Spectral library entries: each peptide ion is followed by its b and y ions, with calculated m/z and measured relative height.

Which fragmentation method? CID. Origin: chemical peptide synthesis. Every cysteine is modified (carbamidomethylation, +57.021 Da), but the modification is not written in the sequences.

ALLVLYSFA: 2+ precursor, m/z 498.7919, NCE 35
```text
#1 [185.128, 2] b2+
#2 [237.123, 3] y2+
#3 [298.213, 9] b3+
#4 [324.155, 62] y3+
#5 [397.281, 50] b4+
#6 [487.219, 75] y4+
#7 [510.365, 51] b5+
#8 [600.303, 46] y5+
#9 [673.428, 100] b6+
#10 [699.371, 4] y6+
#11 [760.460, 5] b7+
#12 [812.455, 1] y7+
#13 [907.529, 5] b8+
```

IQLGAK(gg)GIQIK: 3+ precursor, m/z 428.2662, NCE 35
```text
#1 [130.602, 2] y2++
#2 [147.113, 3] y1+
#3 [242.150, 28] b2+
#4 [260.197, 5] y2+
#5 [355.234, 9] b3+
#6 [363.219, 12] b6++
#7 [388.255, 7] y3+
#8 [391.730, 2] b7++
#9 [400.753, 17] y6++
#10 [412.255, 2] b4+
#11 [436.272, 4] y7++
#12 [448.272, 3] b8++
#13 [464.782, 22] y8++
#14 [483.293, 13] b5+
#15 [501.340, 8] y4+
#16 [512.301, 4] b9++
#17 [521.324, 100] y9++
#18 [558.361, 50] y5+
#19 [568.843, 2] b10++
#20 [585.354, 26] y10++
#21 [782.452, 2] b7+
#22 [895.536, 1] b8+
```

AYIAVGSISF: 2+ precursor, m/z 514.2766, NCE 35
```text
#1 [166.086, 43] y1+
#2 [235.108, 19] b2+
#3 [253.118, 50] y2+
#4 [348.192, 36] b3+
#5 [366.202, 21] y3+
#6 [419.229, 100] b4+
#7 [453.234, 33] y4+
#8 [575.319, 33] b6+
#9 [609.324, 67] y6+
#10 [662.351, 21] b7+
#11 [680.361, 19] y7+
#12 [775.435, 12] b8+
#13 [862.467, 38] b9+
```